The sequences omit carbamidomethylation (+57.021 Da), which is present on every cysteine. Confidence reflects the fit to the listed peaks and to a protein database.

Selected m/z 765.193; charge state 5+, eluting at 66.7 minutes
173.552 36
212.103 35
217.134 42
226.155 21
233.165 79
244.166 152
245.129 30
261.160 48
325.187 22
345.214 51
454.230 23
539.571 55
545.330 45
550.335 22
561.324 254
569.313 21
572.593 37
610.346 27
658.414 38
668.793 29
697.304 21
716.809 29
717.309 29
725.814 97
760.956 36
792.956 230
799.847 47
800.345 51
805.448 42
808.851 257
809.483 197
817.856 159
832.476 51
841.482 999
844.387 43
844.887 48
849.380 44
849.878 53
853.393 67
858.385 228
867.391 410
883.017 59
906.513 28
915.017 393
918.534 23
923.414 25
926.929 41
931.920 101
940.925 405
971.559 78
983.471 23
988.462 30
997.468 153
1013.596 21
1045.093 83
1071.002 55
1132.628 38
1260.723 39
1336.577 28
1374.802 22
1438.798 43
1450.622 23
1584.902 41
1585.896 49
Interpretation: ECHKCPAPNLEGGPSVFIFPPNIKDVLM[Oxidation]ISLTPK
Reliability: 0.99
Modifications: oxidation on M28
Formula: C172H273N43O49S3
Intensity explained: 88%
Bond coverage: 17 of 33
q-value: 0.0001
Observed mass: 3820.929 Da
Peak identities: int PN (212.10), int FP-CO (217.13), y2-H2O (226.16), int FI-CO (233.17), y2 (244.17), int FP (245.13), int FI (261.16), int PNL (325.19), y3 (345.21), int PNLE (454.23), y5 (545.33), int PPNIK (550.34), y15³⁺ (561.32), y16³⁺ (610.35), y6 (658.41), b11²⁺ (668.79), b12²⁺ (697.30), b13-H2O²⁺ (716.81), b13-H2O²⁺ 13C (717.31), b13²⁺ (725.81), y14-CH4SO²⁺ (760.96), y14²⁺ (792.96), y7 (805.45), b15-H2O²⁺ (808.85), y15-CH4SO²⁺ (809.48), b15²⁺ (817.86), y15-H2O²⁺ (832.48), y15²⁺ (841.48), b16-H2O²⁺ (858.39), b16²⁺ (867.39), y16-CH4SO²⁺ (883.02), y16²⁺ (915.02), y8 (918.53), b17-H2O²⁺ (931.92), b17²⁺ (940.93), y17²⁺ (971.56), b18-H2O²⁺ (988.46), b18²⁺ (997.47), y18²⁺ (1045.09), b19²⁺ (1071.00), y10 (1132.63), y11 (1260.72), b11 (1336.58), b13 (1450.62), y14 (1584.90), y14 13C (1585.90)

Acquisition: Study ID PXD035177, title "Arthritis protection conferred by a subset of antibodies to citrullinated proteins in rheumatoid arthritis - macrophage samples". The biological source of the sample is Mus musculus. Sample details: material: macrophage protein extract; treatment: LPS stimulation overnight; dose: 500 ng/ml LPS; extract: immunoprecipitation with biotinylated monoclonal antibody. The digesting enzyme was trypsin. The measurements used Orbitrap Fusion Lumos as the mass spectrometer and HCD for fragmentation.